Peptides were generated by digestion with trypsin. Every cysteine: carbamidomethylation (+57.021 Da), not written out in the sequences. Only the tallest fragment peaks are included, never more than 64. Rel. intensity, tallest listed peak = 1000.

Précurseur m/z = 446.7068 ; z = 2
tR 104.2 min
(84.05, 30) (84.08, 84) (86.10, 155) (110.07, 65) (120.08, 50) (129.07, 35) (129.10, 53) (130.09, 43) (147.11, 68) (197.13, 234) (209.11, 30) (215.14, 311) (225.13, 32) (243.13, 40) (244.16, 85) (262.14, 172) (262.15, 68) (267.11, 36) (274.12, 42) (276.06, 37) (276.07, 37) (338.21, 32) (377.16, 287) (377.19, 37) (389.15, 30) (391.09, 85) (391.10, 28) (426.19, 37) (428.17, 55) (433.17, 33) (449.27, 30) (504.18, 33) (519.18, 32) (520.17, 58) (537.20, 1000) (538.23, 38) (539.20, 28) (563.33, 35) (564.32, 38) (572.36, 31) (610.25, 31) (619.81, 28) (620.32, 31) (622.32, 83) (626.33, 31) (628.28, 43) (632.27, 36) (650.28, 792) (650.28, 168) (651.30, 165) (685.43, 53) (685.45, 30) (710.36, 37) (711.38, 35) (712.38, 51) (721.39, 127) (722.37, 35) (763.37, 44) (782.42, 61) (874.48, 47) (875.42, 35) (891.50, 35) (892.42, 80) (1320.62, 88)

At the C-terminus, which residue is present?
K = lysine.

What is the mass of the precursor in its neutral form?
The m/z less the proton mass (1.00728), all multiplied by 2, is 891.399 Da.

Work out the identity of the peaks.
147.11 (y1), 377.16 (y3), 537.20 (y4), 650.28 (y5), 763.37 (y6), 243.13 (b2), 129.10 (y1-H2O), 519.18 (y4-H2O), 520.17 (y4-NH3), 632.27 (y5-H2O), 215.14 (a2), 504.18 (internal LCDD)

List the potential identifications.
1. EILCDDK	0.99